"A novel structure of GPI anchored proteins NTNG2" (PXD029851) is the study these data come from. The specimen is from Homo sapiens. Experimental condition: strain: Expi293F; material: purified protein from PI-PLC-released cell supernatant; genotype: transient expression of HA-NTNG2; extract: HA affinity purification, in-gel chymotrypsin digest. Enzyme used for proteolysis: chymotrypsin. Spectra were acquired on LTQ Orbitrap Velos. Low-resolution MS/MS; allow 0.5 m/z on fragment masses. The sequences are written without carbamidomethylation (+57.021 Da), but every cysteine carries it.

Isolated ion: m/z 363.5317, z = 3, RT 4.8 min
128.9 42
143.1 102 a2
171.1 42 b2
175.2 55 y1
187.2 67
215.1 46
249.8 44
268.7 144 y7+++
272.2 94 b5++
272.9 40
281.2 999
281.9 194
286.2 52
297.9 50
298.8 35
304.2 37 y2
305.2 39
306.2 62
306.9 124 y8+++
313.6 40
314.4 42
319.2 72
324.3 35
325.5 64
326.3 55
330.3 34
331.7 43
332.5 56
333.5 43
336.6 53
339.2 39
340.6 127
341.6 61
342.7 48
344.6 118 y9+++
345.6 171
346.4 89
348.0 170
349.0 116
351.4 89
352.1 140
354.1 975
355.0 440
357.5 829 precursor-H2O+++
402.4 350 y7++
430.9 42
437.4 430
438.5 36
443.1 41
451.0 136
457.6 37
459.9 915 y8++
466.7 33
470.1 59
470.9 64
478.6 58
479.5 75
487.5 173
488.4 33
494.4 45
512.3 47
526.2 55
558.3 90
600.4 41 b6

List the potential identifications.
GLDRTGKGER
Chance of being right: 99%

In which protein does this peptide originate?
Heat shock 70 kDa protein 1A (HSPA1A, P0DMV8), residues 184 to 193.

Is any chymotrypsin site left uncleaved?
Yes, 1; the enzyme did not cut after L2.